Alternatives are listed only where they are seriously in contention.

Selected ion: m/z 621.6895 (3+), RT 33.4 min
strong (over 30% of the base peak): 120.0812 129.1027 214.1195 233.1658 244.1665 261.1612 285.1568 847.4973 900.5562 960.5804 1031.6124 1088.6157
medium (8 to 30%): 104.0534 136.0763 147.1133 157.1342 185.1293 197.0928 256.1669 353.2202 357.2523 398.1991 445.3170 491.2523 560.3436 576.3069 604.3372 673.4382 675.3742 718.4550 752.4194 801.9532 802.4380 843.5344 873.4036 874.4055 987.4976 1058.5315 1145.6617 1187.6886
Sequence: FIVNTTVGMGGLIDVAKK
Est. probability: 0.99
Mods: none | Chemical formula: C84H143N21O24S | Calculated monoisotopic mass: 1862.0336 Da | Explained intensity: 39% | Bonds covered: 9 of 17 | From protein: VacJ lipoprotein, putative (DVU_1242, Q72CP1) | Residues: 148-165 | Species: Nitratidesulfovibrio vulgaris | Precursor neutral mass: 1862.047 Da | Residues whose order the peaks leave open: F1-I2, N4-T6, G8-M9, G11-I13, V15-K17
Ion assignments:
* 147.1133 = y1
* 445.3170 = y4
* 560.3436 = y5
* 843.5344 = y8
* 900.5562 = y9
* 1088.6157 = y11
* 1187.6886 = y12
* 752.4194 = y15(2+)
* 801.9532 = y16(2+)
* 261.1612 = b2
* 129.1027 = y1-H2O
* 233.1658 = a2
* 104.0534 = imm. M
* 120.0812 = imm. F

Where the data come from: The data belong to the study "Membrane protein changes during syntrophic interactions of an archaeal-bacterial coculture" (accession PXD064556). Organisms in this study: Nitratidesulfovibrio vulgaris str. Hildenborough and Methanococcus maripaludis S2. Conditions of this sample: material: whole cells; medium: CCMA medium, anaerobic, 37 °C; time: stationary phase. The proteins were cleaved with trypsin. Instrument used: Orbitrap Exploris 480. Fragmentation used: HCD.